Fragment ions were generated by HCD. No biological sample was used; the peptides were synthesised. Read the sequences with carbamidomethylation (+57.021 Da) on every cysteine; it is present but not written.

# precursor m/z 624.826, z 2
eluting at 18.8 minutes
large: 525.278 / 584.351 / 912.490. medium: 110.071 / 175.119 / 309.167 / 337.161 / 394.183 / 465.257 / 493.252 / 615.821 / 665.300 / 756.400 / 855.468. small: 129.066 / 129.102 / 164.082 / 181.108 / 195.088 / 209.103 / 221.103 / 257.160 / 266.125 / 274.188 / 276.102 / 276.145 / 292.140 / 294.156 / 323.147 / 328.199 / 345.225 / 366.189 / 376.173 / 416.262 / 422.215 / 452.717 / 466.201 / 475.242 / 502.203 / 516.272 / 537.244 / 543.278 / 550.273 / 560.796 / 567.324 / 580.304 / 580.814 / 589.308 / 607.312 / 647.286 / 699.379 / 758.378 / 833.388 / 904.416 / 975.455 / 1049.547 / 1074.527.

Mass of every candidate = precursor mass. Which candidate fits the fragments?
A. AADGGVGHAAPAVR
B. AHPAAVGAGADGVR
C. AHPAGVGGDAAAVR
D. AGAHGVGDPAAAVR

AGAHGVGDPAAAVR, candidate D. Matched b and y ions per candidate: 10 for A, 6 for B, 11 for C and 22 for D.

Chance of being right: 99%
Assignments: y6 584.351; y10 912.490; y11^2 525.278; y8 756.400; a4 309.167; b4 337.161; b8 665.300; H immonium 110.071; b5 394.183; b6 493.252; y9 855.468; a6 465.257; p-18^2 615.821; y1 175.119; int(HG) 195.088; a5 366.189; y12^2 560.796; y13^2 589.308; y7 699.379; int(AH) 209.103; int(GAH) 266.125; int(AH-28) 181.108; int(HGV) 294.156; y11-18^2 516.272; b6-18 475.242; b7 550.273; y11 1049.547; b8-18 647.286; y3 345.225; y6-17 567.324; b11^2 452.717; y2-17 257.160; y4 416.262; y2 274.188; b10 833.388; b5-18 376.173; y3-17 328.199; int(GAHG) 323.147; y13-18^2 580.304; b13 1074.527; b2 129.066